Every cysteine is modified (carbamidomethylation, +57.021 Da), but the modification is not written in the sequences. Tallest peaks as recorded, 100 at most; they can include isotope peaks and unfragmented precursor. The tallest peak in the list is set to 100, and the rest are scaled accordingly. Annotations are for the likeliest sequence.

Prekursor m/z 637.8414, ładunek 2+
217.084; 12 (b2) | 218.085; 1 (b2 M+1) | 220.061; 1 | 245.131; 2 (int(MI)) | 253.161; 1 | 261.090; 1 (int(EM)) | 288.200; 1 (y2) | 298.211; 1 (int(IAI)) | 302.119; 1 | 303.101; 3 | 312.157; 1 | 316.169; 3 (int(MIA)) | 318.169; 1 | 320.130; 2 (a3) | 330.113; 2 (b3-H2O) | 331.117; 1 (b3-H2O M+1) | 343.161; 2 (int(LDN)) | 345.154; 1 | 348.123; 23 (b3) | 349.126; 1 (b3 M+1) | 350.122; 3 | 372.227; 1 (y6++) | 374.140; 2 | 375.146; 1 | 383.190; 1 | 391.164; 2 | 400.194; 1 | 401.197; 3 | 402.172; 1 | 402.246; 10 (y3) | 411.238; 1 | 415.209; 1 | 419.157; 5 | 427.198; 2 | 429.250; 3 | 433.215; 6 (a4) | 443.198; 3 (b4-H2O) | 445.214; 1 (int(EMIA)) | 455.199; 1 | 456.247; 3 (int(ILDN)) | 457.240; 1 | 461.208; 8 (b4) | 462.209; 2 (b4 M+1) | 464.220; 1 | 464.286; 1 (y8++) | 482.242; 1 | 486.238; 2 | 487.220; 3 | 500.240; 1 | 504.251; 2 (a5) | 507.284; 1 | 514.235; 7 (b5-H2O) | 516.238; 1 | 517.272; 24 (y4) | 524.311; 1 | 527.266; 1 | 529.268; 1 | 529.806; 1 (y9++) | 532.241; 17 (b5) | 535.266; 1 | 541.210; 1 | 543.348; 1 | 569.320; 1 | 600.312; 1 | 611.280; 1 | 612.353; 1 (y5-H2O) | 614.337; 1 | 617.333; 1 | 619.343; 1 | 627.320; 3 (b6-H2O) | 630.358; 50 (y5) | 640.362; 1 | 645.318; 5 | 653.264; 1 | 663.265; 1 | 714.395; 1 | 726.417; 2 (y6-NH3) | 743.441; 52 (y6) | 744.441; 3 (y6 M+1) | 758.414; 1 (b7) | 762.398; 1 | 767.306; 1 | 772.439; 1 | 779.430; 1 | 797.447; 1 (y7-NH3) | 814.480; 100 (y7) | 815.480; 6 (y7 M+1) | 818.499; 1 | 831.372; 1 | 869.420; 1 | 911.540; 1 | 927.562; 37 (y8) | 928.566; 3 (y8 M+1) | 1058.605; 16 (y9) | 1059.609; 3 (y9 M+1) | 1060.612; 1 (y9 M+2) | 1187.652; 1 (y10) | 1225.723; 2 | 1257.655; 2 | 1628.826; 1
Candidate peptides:
  SEMIAILDNLR	99%
Formula: C54H95N15O18S | Mass error: -1.4 ppm | Share of listed intensity explained: 86% | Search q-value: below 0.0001 | Protein: Uncharacterized lipoprotein YddW, UPF0748 family (SAMN05444388_102369, A0A1M5J3A6) | Protein positions: 53-63 | Protein's organism: Flavobacterium johnsoniae | Neutral mass: 1273.668 Da

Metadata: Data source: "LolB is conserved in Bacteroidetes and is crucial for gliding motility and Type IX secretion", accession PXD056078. Material from Flavobacterium johnsoniae was analysed. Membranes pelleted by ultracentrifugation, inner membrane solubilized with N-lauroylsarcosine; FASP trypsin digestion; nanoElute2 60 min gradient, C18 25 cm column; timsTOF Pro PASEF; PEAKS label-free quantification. Protein digestion was performed with trypsin. The mass spectrometer was timsTOF Pro.